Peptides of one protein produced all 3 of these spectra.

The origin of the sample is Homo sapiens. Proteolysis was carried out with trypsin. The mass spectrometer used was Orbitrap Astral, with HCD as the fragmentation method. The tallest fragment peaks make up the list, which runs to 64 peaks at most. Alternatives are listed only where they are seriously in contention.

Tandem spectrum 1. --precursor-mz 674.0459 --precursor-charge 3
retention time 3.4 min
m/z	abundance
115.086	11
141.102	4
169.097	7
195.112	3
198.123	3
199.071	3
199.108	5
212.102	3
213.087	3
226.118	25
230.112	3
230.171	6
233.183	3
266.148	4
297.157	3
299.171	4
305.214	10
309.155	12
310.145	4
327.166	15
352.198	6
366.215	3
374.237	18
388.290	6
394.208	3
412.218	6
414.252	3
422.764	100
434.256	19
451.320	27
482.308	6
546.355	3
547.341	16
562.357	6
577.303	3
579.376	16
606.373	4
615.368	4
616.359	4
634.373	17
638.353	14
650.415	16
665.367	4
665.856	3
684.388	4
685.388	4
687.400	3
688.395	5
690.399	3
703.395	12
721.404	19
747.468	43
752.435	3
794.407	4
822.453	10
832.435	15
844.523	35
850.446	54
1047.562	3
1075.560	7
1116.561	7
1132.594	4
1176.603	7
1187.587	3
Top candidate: [TMTpro]-ELSSEPQTPPAQK[TMTpro] 0.99
Matched peaks: 141.102 = internal PA-CO, 169.097 = internal PA, 195.112 = internal PP, 198.123 = internal PQ-CO, 199.108 = internal TP, 212.102 = internal QT-H2O, 226.118 = internal PQ, 230.112 = internal QT, 266.148 = internal PPA, 297.157 = internal PAQ, 305.214 = intact tag, 309.155 = internal PQT-H2O, 327.166 = internal PQT, 374.237 = y4²⁺, 394.208 = internal PPAQ, 414.252 = y5-NH3²⁺, 422.764 = y5²⁺, 434.256 = b1, 451.320 = y1, 547.341 = b2, 562.357 = y2-NH3, 579.376 = y2, 606.373 = a3, 616.359 = b3-H2O, 634.373 = b3, 650.415 = y3, 703.395 = b4-H2O, 721.404 = b4, 747.468 = y4, 822.453 = a5, 832.435 = b5-H2O, 844.523 = y5, 850.446 = b5, 1047.562 = a7, 1075.560 = b7, 1176.603 = b8

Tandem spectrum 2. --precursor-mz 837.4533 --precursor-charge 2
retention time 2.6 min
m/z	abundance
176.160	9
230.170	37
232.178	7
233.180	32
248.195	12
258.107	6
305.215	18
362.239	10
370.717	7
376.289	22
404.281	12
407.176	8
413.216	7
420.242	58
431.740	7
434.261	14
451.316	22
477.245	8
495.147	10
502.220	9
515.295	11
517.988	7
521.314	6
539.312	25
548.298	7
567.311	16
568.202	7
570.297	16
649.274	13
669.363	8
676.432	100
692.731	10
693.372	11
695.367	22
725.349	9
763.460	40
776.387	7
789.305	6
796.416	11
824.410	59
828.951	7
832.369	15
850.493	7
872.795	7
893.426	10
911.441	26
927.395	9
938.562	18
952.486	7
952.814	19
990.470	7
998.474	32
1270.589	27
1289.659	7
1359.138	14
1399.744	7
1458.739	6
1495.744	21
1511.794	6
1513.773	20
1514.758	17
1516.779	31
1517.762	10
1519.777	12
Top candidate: [TMTpro]-DFQESSPQK[TMTpro] 0.99
Matched peaks: 258.107 = internal QE, 305.215 = intact tag, 420.242 = b1, 451.316 = y1, 539.312 = a2, 567.311 = b2, 676.432 = y3, 695.367 = b3, 763.460 = y4, 796.416 = a4, 824.410 = b4, 850.493 = y5, 893.426 = b5-H2O, 911.441 = b5, 998.474 = b6

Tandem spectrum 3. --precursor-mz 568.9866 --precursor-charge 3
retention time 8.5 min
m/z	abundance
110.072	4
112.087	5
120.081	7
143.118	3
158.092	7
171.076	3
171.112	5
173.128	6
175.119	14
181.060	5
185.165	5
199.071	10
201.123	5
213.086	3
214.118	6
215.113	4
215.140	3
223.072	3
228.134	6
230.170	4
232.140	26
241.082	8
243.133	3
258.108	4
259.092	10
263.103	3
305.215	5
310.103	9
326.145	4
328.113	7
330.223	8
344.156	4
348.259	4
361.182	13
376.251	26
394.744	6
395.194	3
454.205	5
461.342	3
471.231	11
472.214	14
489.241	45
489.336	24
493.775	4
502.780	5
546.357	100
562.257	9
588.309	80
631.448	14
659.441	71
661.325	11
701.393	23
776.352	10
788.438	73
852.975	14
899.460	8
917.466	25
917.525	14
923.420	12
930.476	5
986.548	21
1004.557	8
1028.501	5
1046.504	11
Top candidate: [TMTpro]-ALGLEESLVQEGR 0.99
Matched peaks: 112.087 = imm. R-NH3, 143.118 = internal LG-CO, 158.092 = y1-NH3, 171.112 = internal LG, 173.128 = internal SL-CO, 175.119 = y1, 201.123 = internal SL, 215.113 = y2-NH3, 215.140 = internal LE-CO, 228.134 = internal VQ, 232.140 = y2, 241.082 = internal EE-H2O, 243.133 = internal LE, 258.108 = internal QE, 259.092 = internal EE, 305.215 = intact tag, 344.156 = y3-NH3, 348.259 = a1, 361.182 = y3, 376.251 = b1, 461.342 = a2, 471.231 = y4-H2O, 472.214 = y4-NH3, 489.241 = y4, 489.336 = b2, 546.357 = b3, 588.309 = y5, 631.448 = a4, 659.441 = b4, 701.393 = y6, 852.975 = p²⁺, 899.460 = y8-H2O, 917.466 = y8, 917.525 = b6, 986.548 = b7-H2O, 1004.557 = b7, 1028.501 = y9-H2O, 1046.504 = y9

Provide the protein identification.
Microtubule-associated protein 1A (MAP1A, P78559).